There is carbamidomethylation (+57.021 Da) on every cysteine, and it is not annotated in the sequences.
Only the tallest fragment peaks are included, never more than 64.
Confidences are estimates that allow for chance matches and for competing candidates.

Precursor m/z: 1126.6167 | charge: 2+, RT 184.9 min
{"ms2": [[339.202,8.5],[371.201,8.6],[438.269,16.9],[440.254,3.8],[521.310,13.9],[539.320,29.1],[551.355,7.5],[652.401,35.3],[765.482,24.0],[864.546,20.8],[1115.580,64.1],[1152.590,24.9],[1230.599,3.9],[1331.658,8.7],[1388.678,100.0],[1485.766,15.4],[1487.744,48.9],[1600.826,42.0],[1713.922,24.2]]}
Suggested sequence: TPGLAVILVGTDPASQVYVSHK
Reliability: good
Modified residues: none
Elemental formula: C102H166N26O31
Error: -1.1 ppm
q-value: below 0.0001
Protein: Bifunctional protein FolD 2 (folD2, Q88KM5)
Position in protein: 33-54
Measured neutral mass: 2251.219 Da
Peak labels: 339.202 int PGLA; 371.201 y3; 438.269 int PGLAV; 440.254 b5; 521.310 b6-H2O; 539.320 b6; 551.355 int PGLAVI; 652.401 b7; 765.482 b8; 864.546 b9; 1115.580 y10; 1230.599 y11; 1331.658 y12; 1388.678 y13; 1487.744 y14; 1600.826 y15; 1713.922 y16

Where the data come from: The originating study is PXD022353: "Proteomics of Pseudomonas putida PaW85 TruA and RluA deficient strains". Biological source: Pseudomonas putida KT2440. Conditions of this sample: strain: PaW85 (KT2440 isogenic); material: whole cells; genotype: truA deletion; medium: M9 glucose + casamino acids; time: mid-log phase. The protein sample was treated with trypsin for digestion. The spectra were recorded on LTQ Orbitrap XL.